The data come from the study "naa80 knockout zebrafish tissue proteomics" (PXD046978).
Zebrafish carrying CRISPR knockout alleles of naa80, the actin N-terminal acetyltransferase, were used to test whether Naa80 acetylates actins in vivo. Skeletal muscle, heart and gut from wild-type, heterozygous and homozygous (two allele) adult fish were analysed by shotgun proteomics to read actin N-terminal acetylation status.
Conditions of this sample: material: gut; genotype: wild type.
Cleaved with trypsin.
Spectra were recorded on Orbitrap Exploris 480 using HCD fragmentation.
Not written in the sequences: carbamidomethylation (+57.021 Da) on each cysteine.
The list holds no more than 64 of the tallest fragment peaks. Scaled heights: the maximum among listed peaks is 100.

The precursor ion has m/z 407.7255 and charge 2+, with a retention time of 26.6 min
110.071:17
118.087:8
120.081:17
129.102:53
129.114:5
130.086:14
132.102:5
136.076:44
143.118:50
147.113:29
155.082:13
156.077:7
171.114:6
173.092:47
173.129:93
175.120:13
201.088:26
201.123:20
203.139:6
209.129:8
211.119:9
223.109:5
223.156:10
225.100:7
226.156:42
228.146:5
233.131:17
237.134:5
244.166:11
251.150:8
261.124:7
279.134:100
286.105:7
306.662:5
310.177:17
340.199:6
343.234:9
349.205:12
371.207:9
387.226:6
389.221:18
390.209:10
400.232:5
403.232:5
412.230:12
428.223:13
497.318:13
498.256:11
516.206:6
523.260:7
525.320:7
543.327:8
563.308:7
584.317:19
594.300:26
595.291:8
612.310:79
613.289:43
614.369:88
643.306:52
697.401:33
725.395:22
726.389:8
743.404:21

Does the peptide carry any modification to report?
No, none.

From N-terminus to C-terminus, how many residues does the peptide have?
It has 8 residues.

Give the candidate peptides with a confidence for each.
AEARPSIA
Match probability: 99%

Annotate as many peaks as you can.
{"R immonium": 129.114, "a2": 173.092, "b2": 201.088, "y2": 203.139, "b6²⁺": 306.662, "y4": 387.226, "a4": 400.232, "internal ARPS": 412.230, "b4": 428.223, "y5-H2O": 525.320, "y5": 543.327, "a6": 584.317, "b6-H2O": 594.300, "b6-NH3": 595.291, "b6": 612.310, "y6": 614.369, "a7": 697.401, "b7": 725.395, "y7-NH3": 726.389, "y7": 743.404}

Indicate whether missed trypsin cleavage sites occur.
None were missed.

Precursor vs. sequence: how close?
The theoretical value, m/z 407.7245, yields a relative error of +2.4 ppm.

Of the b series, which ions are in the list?
b2, b4, b6 and b7.

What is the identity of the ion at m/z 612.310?
Assignment for m/z 612.310: b6, i.e. the first 6 residues (AEARPS), charge 1+.